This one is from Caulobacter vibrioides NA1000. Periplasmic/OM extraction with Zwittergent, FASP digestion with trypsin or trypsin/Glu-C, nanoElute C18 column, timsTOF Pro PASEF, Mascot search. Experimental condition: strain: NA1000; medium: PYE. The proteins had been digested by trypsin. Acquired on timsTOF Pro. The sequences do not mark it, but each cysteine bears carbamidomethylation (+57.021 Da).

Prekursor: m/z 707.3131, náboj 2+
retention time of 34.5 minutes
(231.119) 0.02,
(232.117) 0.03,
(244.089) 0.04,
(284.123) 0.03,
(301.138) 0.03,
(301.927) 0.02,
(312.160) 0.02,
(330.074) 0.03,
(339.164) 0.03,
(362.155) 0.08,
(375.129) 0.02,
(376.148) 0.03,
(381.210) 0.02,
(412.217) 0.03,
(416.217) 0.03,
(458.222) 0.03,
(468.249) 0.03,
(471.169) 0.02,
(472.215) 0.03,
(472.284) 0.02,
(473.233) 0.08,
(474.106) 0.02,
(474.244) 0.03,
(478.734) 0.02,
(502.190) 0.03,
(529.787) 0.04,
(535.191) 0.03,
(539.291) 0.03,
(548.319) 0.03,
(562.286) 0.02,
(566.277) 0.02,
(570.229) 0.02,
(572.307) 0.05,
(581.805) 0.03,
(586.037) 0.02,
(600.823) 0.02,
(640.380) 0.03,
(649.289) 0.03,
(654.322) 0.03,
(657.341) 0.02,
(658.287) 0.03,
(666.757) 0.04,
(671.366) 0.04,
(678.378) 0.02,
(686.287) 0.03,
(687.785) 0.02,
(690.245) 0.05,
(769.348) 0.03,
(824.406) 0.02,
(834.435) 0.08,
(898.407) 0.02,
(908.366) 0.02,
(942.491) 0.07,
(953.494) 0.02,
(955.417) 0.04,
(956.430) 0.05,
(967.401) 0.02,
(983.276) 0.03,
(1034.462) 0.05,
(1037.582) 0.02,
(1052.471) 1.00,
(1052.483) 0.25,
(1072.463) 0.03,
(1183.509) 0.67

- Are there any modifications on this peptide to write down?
  No, none to report.

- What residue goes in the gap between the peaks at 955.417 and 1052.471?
  Here the gap is 97.054, a match for proline (P) with its residue mass of 97.053.

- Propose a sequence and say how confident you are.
  VMMPGEDGMAFTK 0.99

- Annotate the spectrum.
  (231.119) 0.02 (b2),
(232.117) 0.03 (?),
(244.089) 0.04 (?),
(284.123) 0.03 (int. PGE),
(301.138) 0.03 (?),
(301.927) 0.02 (?),
(312.160) 0.02 (?),
(330.074) 0.03 (?),
(339.164) 0.03 (?),
(362.155) 0.08 (b3),
(375.129) 0.02 (?),
(376.148) 0.03 (?),
(381.210) 0.02 (?),
(412.217) 0.03 (?),
(416.217) 0.03 (?),
(458.222) 0.03 (?),
(468.249) 0.03 (?),
(471.169) 0.02 (?),
(472.215) 0.03 (?),
(472.284) 0.02 (?),
(473.233) 0.08 (?),
(474.106) 0.02 (?),
(474.244) 0.03 (?),
(478.734) 0.02 (?),
(502.190) 0.03 (?),
(529.787) 0.04 (?),
(535.191) 0.03 (?),
(539.291) 0.03 (?),
(548.319) 0.03 (?),
(562.286) 0.02 (?),
(566.277) 0.02 (?),
(570.229) 0.02 (?),
(572.307) 0.05 (?),
(581.805) 0.03 (?),
(586.037) 0.02 (?),
(600.823) 0.02 (?),
(640.380) 0.03 (?),
(649.289) 0.03 (?),
(654.322) 0.03 (y6),
(657.341) 0.02 (?),
(658.287) 0.03 (?),
(666.757) 0.04 (?),
(671.366) 0.04 (?),
(678.378) 0.02 (?),
(686.287) 0.03 (?),
(687.785) 0.02 (?),
(690.245) 0.05 (?),
(769.348) 0.03 (y7),
(824.406) 0.02 (?),
(834.435) 0.08 (?),
(898.407) 0.02 (y8),
(908.366) 0.02 (?),
(942.491) 0.07 (?),
(953.494) 0.02 (?),
(955.417) 0.04 (y9),
(956.430) 0.05 (?),
(967.401) 0.02 (?),
(983.276) 0.03 (?),
(1034.462) 0.05 (y10-H2O),
(1037.582) 0.02 (?),
(1052.471) 1.00 (y10),
(1052.483) 0.25 (?),
(1072.463) 0.03 (?),
(1183.509) 0.67 (y11)